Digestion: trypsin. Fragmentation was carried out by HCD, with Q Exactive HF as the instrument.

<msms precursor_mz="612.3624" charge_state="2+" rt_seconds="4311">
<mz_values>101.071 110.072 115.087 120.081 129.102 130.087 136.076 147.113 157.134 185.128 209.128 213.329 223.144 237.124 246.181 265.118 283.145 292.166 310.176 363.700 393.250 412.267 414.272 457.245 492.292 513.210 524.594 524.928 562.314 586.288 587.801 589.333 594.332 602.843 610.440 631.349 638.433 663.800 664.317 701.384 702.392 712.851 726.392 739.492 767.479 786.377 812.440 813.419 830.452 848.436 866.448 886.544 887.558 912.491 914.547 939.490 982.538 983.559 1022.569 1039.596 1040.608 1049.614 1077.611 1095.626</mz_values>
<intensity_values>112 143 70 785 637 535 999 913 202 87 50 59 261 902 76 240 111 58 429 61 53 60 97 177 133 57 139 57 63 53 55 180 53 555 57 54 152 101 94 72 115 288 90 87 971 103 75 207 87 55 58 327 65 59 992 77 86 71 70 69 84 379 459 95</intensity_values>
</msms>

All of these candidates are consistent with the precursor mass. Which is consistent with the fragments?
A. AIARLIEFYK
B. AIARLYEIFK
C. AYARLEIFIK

The answer is A. Matching the b and y ions to the spectrum gives 11 for A, 6 for B and 2 for C.

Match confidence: very strong, 99%
Annotated peaks: 147.113: y1, 310.176: y2, 457.245: y3, 586.288: y4, 1039.596: y8, 185.128: b2, 412.267: b4, 638.433: b6, 767.479: b7, 914.547: b8, 1077.611: b9, 129.102: y1-H2O, 130.087: y1-NH3, 292.166: y2-H2O, 1022.569: y8-NH3, 157.134: a2, 610.440: a6, 1049.614: a9, 120.081: imm F, 136.076: imm Y, 1040.608: y8 13C